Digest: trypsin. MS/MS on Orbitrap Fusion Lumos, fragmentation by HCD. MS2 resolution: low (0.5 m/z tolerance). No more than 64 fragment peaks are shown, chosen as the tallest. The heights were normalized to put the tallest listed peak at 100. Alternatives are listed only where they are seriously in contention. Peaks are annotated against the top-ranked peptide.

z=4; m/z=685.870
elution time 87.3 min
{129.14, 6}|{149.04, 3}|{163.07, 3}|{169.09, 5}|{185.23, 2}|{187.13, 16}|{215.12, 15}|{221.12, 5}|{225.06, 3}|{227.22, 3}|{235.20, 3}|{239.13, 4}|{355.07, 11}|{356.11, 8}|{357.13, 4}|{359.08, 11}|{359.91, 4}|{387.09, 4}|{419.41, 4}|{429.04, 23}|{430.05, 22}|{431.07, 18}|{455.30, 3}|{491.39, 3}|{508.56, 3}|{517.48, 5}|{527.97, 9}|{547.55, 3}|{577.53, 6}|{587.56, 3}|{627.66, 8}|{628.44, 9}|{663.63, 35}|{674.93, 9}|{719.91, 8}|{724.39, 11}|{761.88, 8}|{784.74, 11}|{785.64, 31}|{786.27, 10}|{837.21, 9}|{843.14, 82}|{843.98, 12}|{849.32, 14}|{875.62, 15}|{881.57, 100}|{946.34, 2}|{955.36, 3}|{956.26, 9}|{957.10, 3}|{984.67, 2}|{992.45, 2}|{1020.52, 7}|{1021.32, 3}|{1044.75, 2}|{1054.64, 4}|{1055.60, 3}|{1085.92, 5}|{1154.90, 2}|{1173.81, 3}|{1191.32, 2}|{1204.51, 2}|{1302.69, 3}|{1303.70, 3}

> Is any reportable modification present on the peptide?
None to report.

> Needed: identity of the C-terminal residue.
Lysine (K).

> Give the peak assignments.
429.04	y7++
1054.64	y9+ +VV
527.97	y9++
577.53	y10++ +V
663.63	y12++ +AT
719.91	y13++ +I
784.74	y14++ +E
849.32	y15++ +E
956.26	y17++ +DV
1085.92	y19++ +MK
724.39	y19+++
761.88	y20+++ +L
843.14	y23+++ +GDA
881.57	y24+++ +D
215.12	b2+ +VD
387.09	b4+ +GD
1302.69	b12+
129.14	y1-H2O+
187.13	a2+
359.08	a4+
785.64	y6+ or y21+++
1055.60	y9+ isotope
1303.70	b12+ isotope

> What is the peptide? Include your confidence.
  VDGDALMKDVEEIATVVVAKPRQEK	secure

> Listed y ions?
y7, y9, y10, y12, y13, y14, y15, y17, y19, y20, y23 and y24.

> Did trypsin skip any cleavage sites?
After K8 and R22; 2 in total.

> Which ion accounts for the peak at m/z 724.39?
m/z 724.39 corresponds to y19+++, i.e. the last 19 residues (MKDVEEIATVVVAKPRQEK), charge 3+.

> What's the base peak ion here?
Assignment for m/z 881.57: y24+++, i.e. the last 24 residues (DGDALMKDVEEIATVVVAKPRQEK), charge 3+.